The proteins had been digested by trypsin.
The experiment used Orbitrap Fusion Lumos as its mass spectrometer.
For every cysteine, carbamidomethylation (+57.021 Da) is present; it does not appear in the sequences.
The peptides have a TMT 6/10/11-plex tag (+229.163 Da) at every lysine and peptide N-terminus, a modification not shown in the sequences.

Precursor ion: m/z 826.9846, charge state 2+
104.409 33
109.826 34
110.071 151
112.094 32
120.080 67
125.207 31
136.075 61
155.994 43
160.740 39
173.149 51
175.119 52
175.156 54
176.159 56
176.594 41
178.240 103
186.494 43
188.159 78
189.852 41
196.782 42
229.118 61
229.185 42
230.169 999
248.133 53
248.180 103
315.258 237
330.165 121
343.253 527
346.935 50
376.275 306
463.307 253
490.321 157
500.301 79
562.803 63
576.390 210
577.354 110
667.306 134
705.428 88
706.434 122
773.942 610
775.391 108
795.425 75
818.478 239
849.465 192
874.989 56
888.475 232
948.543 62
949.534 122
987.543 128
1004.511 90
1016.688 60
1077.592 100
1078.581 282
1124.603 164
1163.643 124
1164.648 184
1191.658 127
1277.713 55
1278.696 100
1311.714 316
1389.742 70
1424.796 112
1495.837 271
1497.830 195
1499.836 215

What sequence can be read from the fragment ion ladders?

Taking the precursor at m/z 826.9846 with its charge of 2+, we get a neutral mass of 1651.955 Da.

Starting from water plus a proton (19.018), the y series reads from the C-terminus:
y1 376.275: +357.257 = K(+229.16)
y2 463.307: +87.032 = S
y3 576.390: +113.083 = L/I
y4 705.428: +129.038 = E
y? 1163.643: +458.215 = an unread stretch
Remainder from the last y ion to MH+: 489.32 = possibly F + L/I, after taking off the terminal +229.16

b ladder, starting at 1.007 for a proton, read from the N-terminus:
b1 343.253: +342.246 = L/I with the terminal +229.16
b2 490.321: +147.068 = F
b3 577.354: +87.033 = S
b? 849.465: +272.111 = an unread stretch

From b 849.465, y 705.428 and the neutral mass: 99.08 = V

Partial sequence: LFS{272.111}VELSK. Each L may be isoleucine.

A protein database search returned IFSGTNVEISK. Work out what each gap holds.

Gap 272.111 -> GTN (272.112)
Peptide mass: 1651.955 Da (calculated).

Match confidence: confident
Peak identities: 376.275 y1, 463.307 y2, 576.390 y3, 705.428 y4, 1163.643 y9, 343.253 b1, 490.321 b2, 577.354 b3, 849.465 b6, 315.258 a1, 330.165 EIS internal, 120.080 imm. F, 230.169 intact tag